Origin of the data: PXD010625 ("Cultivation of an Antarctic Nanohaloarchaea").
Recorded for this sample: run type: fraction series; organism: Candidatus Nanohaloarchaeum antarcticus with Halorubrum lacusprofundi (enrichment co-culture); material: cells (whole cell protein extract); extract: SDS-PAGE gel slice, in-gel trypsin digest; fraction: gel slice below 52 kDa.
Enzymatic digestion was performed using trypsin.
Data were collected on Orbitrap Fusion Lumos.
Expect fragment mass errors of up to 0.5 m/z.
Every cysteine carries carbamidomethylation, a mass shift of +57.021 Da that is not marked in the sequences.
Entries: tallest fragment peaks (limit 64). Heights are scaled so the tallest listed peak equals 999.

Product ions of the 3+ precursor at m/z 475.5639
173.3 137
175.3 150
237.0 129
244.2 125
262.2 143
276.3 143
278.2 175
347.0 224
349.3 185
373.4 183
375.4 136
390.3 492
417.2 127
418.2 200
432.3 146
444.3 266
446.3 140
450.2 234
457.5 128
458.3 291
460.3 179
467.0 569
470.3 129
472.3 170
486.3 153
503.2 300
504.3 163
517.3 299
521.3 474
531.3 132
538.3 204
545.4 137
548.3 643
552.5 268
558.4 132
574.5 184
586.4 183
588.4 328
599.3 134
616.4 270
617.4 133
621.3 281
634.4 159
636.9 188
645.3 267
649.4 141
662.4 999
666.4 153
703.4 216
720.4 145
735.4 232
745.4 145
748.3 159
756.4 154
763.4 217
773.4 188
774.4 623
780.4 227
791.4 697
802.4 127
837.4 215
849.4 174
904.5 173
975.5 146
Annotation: 175.3 -> y1 | 262.2 -> y2 | 390.3 -> y3 | 548.3 -> y5 | 662.4 -> y6 | 791.4 -> y7 | 904.5 -> y8 | 975.5 -> y9 | 545.4 -> y10²⁺ | 450.2 -> b4 | 521.3 -> b5 | 634.4 -> b6 | 763.4 -> b7 | 244.2 -> y2-H2O | 531.3 -> y5-NH3 | 645.3 -> y6-NH3 | 503.2 -> b5-H2O | 616.4 -> b6-H2O | 745.4 -> b7-H2O | 617.4 -> b6-H2O isotope
Top hit: ATYNALENASQSR
Confidence in the match: 99%
Modified residues: none | Theoretical neutral mass: 1423.6692 Da | Mass error: +0.5 ppm | Share of listed intensity explained: 40% | Bond coverage: 9 of 12 | Order not fixed by the main ion series: A1-Y3, A9-S10